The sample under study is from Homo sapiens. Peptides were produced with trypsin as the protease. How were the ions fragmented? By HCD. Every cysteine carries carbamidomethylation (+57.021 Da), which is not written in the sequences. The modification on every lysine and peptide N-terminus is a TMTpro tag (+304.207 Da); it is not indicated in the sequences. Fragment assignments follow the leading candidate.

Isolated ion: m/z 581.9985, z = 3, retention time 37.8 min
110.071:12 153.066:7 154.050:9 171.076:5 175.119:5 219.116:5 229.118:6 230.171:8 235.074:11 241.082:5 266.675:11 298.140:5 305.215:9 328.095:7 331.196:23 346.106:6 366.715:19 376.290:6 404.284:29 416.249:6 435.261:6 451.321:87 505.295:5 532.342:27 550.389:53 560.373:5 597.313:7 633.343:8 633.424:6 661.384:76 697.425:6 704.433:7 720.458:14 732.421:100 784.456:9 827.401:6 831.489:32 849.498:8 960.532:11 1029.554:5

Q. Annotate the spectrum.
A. 229.118 = int. VE | 235.074 = int. SM[Oxidation] | 305.215 = intact tag | 376.290 = a(1) | 404.284 = b(1) | 451.321 = y(1) | 532.342 = b(2) | 550.389 = y(2) | 633.424 = y(3)-CH4SO | 661.384 = b(3) | 697.425 = y(3) | 720.458 = y(4)-CH4SO | 732.421 = b(4) | 784.456 = y(4) | 831.489 = b(5) | 849.498 = y(5)-CH4SO | 960.532 = b(6) | 1029.554 = b(7)-H2O

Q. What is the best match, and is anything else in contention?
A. VQEAVESM[Oxidation]VK - 0.99

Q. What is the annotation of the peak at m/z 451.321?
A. You are looking at y(1) at m/z 451.321, which corresponds to the last residue (K), charge 1+.